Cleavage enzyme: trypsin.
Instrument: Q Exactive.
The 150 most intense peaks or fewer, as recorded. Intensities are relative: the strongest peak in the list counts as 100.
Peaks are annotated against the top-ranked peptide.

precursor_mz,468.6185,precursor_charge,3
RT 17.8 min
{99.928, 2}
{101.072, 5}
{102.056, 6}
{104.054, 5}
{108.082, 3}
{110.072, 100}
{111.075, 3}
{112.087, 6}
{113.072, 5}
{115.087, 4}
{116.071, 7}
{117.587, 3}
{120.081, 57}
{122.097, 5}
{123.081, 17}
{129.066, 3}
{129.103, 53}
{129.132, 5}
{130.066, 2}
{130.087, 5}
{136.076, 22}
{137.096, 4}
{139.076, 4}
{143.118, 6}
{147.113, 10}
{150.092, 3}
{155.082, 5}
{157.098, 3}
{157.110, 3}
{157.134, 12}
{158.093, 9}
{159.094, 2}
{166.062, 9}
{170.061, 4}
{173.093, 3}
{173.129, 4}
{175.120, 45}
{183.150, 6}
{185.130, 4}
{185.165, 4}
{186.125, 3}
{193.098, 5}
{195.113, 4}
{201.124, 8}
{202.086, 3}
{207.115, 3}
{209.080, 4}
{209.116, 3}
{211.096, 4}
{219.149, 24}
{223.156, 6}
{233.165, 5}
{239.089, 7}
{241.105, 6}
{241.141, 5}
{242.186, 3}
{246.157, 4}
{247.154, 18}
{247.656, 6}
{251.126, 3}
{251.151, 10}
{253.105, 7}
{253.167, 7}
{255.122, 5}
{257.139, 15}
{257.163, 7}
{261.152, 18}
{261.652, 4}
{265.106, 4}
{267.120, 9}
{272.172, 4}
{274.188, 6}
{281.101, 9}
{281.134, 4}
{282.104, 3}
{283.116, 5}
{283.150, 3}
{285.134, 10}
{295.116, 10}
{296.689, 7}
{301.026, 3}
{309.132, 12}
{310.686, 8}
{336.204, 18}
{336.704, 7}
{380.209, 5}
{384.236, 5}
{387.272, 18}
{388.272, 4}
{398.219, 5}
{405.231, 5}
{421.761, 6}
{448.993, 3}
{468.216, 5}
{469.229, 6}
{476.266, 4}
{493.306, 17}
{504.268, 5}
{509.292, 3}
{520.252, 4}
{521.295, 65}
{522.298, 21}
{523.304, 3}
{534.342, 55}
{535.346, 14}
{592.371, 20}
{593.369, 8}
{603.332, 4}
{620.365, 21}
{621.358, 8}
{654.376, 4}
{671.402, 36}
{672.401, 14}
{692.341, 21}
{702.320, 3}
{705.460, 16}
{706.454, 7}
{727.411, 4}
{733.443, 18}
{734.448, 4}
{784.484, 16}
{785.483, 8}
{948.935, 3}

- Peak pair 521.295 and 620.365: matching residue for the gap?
  The difference is 99.070, which corresponds to valine (V), residue mass 99.068.

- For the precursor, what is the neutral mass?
  The value is 1402.834 Da, the product of (m/z − 1.00728) and 3.

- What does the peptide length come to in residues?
  11 amino acid residues.

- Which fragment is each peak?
  immonium H 110.07
immonium H M+1 111.08
immonium R-NH3 112.09
immonium F 120.08
y1-H2O 157.11
y1-NH3 158.09
y1-NH3 M+1 159.09
y1 175.12
internal IH-CO 223.16
internal IH 251.15
b2-NH3 253.17
internal HF-CO 257.14
y2-NH3 257.16
b4++ 261.15
b4++ M+1 261.65
y2 274.19
internal HF 285.13
b5++ 310.69
y5++ 336.20
y5++ M+1 336.70
b3 384.24
y3 387.27
y3 M+1 388.27
internal IHF 398.22
b4-NH3 504.27
b8++ 509.29
b4 521.30
b4 M+1 522.30
b4 M+2 523.30
y4 534.34
y4 M+1 535.35
a5 592.37
a5 M+1 593.37
b5 620.37
y5-NH3 654.38
y5 671.40
y5 M+1 672.40
b6 733.44
b6 M+1 734.45
y6 784.48
y6 M+1 785.48

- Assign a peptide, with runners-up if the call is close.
  IRNHVIHFLVR
Probability correct: 0.99

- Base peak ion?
  The ion at m/z 110.072 is immonium H, corresponding to the immonium ion of histidine.

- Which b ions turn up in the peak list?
  b3, b4, b5, b6 and b8.

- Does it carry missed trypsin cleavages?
  1 in total, after R2.

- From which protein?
  ABC transporter, ATP-binding protein NrtD (NITMOv2_1273, A0A0K2G9Q5), residues 246 to 256.